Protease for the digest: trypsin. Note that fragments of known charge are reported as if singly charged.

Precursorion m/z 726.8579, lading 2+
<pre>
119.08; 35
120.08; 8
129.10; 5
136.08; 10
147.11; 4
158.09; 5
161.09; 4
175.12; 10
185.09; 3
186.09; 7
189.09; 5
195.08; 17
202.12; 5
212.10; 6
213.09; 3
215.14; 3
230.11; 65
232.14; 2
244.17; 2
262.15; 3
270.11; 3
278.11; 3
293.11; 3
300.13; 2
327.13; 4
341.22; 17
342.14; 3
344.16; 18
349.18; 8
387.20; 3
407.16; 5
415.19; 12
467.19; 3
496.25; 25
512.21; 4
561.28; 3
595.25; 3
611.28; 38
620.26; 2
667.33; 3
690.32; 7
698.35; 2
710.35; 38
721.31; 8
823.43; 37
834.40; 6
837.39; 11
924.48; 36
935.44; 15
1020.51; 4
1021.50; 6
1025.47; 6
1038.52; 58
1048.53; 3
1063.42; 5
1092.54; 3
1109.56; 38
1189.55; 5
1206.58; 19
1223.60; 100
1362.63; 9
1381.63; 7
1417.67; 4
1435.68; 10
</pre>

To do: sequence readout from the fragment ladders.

The precursor's neutral mass is 1451.701 Da, given m/z 726.8579 and charge 2+.

Starting from water plus a proton (19.018), the y series reads from the C-terminus:
y1 175.12: +156.10 = R
y2 262.15: +87.03 = S
y3 349.18: +87.03 = S
y4 496.25: +147.07 = F
y5 611.28: +115.03 = D
y6 710.35: +99.07 = V
y7 823.43: +113.08 = L/I
y8 924.48: +101.05 = T
y9 1038.52: +114.04 = N
y10 1109.56: +71.04 = A
y11 1223.60: +114.04 = N
Difference between MH+ and the last y ion: 229.11 = a gap consistent with Q + T

With a proton (1.007) as the starting point, the b ladder from the N-terminus reads:
b2 230.11: +229.10 = a gap consistent with Q + T
b3 344.16: +114.05 = N
b4 415.19: +71.03 = A

From these steps alone: <gap 229.10>NANTLVDFSSR. Any L could be I.

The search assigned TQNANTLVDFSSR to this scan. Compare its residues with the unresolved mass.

The gap of 229.10 is TQ, calculated 229.106.
Its calculated mass is 1451.700 Da, and the precursor gives 1451.701.

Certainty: 99%
Assigned peaks: 1223.60 [y11], 230.11 [b2], 1038.52 [y9], 611.28 [y5], 710.35 [y6], 1109.56 [y10], 823.43 [y7], 924.48 [y8], 496.25 [y4], 1206.58 [y11-NH3], 344.16 [b3], 415.19 [b4], 175.12 [y1], 349.18 [y3], 120.08 [F immonium], 186.09 [int. NA], 1021.50 [y9-NH3], 212.10 [b2-H2O], 202.12 [a2], 158.09 [y1-NH3], 512.21 [b5-NH3], 327.13 [b3-NH3], 1020.51 [y9-H2O], 213.09 [b2-NH3], 667.33 [y12-H2O^2], 1092.54 [y10-NH3], 387.20 [a4], 215.14 [int. TL], 262.15 [y2], 300.13 [int. NAN]